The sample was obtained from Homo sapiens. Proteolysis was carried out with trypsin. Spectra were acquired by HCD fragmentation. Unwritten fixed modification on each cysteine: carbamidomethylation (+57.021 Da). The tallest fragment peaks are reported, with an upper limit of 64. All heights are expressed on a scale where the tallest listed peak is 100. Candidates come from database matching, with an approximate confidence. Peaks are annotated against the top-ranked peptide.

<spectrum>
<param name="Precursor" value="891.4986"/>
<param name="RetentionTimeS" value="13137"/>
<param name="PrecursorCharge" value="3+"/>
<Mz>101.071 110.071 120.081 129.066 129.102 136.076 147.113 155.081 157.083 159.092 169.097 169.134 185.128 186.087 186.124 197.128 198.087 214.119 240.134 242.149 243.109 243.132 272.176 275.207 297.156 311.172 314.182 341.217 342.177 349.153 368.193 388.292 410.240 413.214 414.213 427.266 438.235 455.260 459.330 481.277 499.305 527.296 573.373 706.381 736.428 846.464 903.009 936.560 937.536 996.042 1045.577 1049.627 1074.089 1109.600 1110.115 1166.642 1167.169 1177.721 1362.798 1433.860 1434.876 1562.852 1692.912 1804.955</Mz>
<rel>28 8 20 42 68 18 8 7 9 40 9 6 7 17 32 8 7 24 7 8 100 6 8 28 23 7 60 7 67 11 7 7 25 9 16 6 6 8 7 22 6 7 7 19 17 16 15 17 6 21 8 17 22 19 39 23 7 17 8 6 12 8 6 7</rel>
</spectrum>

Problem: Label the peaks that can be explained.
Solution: 147.113 [y1 +K], 275.207 [y2 +K], 388.292 [y3 +L], 459.330 [y4 +A], 573.373 [y5 +N], 736.428 [y6 +Y], 936.560 [y8 +SI], 1049.627 [y9 +L], 1177.721 [y10 +K], 1362.798 [y12 +GQ], 1433.860 [y13 +A], 846.464 [y15++ +EE], 903.009 [y16++ +L], 996.042 [y17++ +W], 1045.577 [y18++ +V], 1074.089 [y19++ +G], 1109.600 [y20++ +A], 129.066 [b2 +GA], 243.109 [b3 +N], 342.177 [b4 +V], 455.260 [b5 +I], 129.102 [y1-H2O], 438.235 [b5-NH3], 101.071 [a2], 314.182 [a4], 427.266 [a5], 185.128 [int(IA)], 186.087 [int(AN)], 186.124 [int(NV-CO)], 214.119 [int(NV)], 242.149 [int(IAG)], 243.132 [int(LE)], 341.217 [int(VIAG)], 414.213 [int(AGVW)], 136.076 [imm. Y], 159.092 [imm. W]

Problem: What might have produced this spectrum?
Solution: GANVIAGVWLEEAGQKLSIYNALKK
Chance of being right: 99%
Also possible: -